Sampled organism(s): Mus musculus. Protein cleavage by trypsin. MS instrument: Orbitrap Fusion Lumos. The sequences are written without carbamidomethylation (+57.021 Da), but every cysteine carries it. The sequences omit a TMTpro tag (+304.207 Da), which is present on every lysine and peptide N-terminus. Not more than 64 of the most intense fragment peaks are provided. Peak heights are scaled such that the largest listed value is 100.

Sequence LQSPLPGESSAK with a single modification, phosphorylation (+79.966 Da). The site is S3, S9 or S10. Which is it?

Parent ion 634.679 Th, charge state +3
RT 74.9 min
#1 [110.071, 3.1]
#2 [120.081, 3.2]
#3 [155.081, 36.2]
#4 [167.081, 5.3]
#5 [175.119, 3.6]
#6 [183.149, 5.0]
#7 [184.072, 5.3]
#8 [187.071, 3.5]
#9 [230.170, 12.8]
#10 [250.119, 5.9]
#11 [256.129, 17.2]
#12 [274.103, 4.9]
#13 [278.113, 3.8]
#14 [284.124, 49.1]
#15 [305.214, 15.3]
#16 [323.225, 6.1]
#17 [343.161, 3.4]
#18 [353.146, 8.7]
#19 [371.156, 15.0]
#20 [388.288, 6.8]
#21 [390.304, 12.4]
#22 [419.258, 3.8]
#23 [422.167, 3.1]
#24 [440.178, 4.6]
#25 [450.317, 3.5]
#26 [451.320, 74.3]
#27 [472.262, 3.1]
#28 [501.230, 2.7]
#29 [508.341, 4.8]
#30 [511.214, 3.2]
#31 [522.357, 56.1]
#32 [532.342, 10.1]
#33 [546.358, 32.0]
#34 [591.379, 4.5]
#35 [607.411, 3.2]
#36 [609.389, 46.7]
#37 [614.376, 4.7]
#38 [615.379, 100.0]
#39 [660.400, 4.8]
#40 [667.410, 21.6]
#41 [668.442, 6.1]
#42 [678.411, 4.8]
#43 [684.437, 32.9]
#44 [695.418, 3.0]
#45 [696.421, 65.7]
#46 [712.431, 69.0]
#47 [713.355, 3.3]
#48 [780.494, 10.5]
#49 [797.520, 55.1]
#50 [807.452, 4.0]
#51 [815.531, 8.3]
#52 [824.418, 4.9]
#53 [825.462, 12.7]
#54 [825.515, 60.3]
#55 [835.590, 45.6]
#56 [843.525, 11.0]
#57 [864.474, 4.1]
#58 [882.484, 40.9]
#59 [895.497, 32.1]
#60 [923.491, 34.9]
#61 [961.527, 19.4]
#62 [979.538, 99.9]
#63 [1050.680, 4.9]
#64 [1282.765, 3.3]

The modification is located at S3, i.e. LQS(+79.97)PLPGESSAK. Ion evidence (y4 at 696.421, y6 at 882.484 and y7 at 979.538) fits S3, not S9. Fits S3, not S10: y3 at 609.389, y4 at 696.421 and y7 at 979.538.

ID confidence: 99%
Assignments: internal-PG (155.08), internal-GE (187.07), internal-GES (274.10), internal-PGE (284.12), tag ion (305.21), internal-PGES (371.16), a1 (390.30), y1 (451.32), y2 (522.36), b2 (546.36), y3-H2O (591.38), y3 (609.39), b3-H3PO4 (615.38), y4-H2O (678.41), y4 (696.42), b4-H3PO4 (712.43), b3 (713.36), y5-H2O (807.45), y5 (825.46), b5-H3PO4 (825.52), y6-H2O (864.47), y6 (882.48), a5 (895.50), b5 (923.49), y7-H2O (961.53), y7 (979.54)